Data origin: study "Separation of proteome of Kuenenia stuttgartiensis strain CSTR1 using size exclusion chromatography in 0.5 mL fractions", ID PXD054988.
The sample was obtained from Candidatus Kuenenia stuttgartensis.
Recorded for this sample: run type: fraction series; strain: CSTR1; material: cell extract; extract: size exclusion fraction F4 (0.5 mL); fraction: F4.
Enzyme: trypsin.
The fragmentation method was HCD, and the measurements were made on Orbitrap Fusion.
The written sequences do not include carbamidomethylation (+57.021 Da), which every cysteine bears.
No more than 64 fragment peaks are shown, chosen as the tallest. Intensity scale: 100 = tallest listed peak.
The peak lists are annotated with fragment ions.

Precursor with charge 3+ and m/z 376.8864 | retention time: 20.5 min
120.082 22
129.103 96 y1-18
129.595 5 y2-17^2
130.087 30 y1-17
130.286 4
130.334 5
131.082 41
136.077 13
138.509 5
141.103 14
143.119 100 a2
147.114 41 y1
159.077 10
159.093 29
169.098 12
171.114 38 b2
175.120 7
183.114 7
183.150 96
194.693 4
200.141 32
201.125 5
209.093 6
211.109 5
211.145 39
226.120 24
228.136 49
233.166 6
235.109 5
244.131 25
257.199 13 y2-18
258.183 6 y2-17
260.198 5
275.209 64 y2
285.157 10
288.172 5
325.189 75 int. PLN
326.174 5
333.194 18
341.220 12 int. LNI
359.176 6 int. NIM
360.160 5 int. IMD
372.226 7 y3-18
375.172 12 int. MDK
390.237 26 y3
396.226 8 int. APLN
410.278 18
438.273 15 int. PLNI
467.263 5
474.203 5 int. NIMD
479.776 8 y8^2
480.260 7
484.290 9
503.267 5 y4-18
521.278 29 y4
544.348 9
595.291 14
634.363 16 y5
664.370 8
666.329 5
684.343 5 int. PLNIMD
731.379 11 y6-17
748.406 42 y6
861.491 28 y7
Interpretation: VAPLNIMDKK (prob. 0.99)
Modifications: none | Precursor error: +0.1 ppm | Explained intensity: 55% | Backbone bonds with an ion: 8 of 9 | Order taken from the database: V1-A2